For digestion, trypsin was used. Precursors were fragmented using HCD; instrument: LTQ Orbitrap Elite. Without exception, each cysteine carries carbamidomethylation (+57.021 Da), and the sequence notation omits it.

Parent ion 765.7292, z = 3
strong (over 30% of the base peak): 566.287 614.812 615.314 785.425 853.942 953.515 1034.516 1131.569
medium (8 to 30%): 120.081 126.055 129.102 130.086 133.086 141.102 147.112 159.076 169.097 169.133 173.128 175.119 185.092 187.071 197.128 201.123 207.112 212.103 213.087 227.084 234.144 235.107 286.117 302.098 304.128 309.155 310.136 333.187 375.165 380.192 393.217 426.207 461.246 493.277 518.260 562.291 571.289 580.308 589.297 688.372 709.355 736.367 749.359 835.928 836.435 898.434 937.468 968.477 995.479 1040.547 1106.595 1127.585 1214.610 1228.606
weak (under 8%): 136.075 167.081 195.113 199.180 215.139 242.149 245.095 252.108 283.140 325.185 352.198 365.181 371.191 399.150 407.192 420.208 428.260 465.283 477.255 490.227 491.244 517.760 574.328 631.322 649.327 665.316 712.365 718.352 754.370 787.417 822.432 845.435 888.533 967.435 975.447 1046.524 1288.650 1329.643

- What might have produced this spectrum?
  FSSAPVPPNALSSSPAPNIQTGR (almost certain)

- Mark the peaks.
  175.119  y(1)
333.187  y(3)
461.246  y(4)
574.328  y(5)
688.372  y(6)
785.425  y(7)
393.217  y(7)(2+)
953.515  y(9)
1040.547  y(10)
1127.585  y(11)
1214.610  y(12)
853.942  y(17)(2+)
235.107  b(2)
490.227  b(5)
589.297  b(6)
968.477  b(10)
845.435  y(17)-NH3(2+)
304.128  b(3)-H2O
375.165  b(4)-H2O
571.289  b(6)-H2O
207.112  a(2)
283.140  internal PNA
309.155  internal PPN
325.185  internal PNI
380.192  internal PPNA
493.277  internal PPNAL
580.308  internal PPNALS
120.081  immonium F

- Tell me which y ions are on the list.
  y1, y3, y4, y5, y6, y7, y9, y10, y11, y12 and y17.